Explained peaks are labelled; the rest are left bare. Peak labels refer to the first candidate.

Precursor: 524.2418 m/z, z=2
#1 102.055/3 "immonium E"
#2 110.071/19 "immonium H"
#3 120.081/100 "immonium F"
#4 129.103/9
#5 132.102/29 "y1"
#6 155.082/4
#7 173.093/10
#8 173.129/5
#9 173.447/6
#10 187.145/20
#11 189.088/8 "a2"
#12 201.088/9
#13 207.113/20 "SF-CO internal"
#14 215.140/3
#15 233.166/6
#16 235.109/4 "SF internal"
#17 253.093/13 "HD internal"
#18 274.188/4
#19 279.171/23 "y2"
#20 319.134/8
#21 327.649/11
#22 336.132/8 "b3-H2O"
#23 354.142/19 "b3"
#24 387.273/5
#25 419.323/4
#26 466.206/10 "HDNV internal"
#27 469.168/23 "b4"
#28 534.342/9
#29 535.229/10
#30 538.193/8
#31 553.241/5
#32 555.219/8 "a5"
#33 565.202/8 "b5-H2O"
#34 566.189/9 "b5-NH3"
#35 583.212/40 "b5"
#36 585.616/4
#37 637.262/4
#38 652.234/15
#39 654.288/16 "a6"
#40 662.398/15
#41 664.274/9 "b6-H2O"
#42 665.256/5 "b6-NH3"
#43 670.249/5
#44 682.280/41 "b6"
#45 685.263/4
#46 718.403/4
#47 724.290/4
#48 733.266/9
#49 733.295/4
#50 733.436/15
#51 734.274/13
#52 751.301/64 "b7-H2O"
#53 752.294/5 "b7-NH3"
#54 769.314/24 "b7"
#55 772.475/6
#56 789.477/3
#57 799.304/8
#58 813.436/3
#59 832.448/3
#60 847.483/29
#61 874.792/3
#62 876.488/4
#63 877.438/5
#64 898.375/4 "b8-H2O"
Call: SEHDNVSFI
Match confidence: 0.99
Competing matches: none
Precursor error: +2.1 ppm
Bond coverage: 6 of 8
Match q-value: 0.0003
Neutral mass: 1046.469 Da

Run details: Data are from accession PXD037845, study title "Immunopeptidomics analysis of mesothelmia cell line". The sample was prepared from Homo sapiens. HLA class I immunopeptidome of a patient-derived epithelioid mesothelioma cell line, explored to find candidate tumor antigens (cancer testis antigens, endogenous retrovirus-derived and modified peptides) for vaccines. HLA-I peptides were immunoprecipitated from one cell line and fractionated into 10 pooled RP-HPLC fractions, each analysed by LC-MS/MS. These are peptides measured without any protease digest. Spectra from Orbitrap Fusion.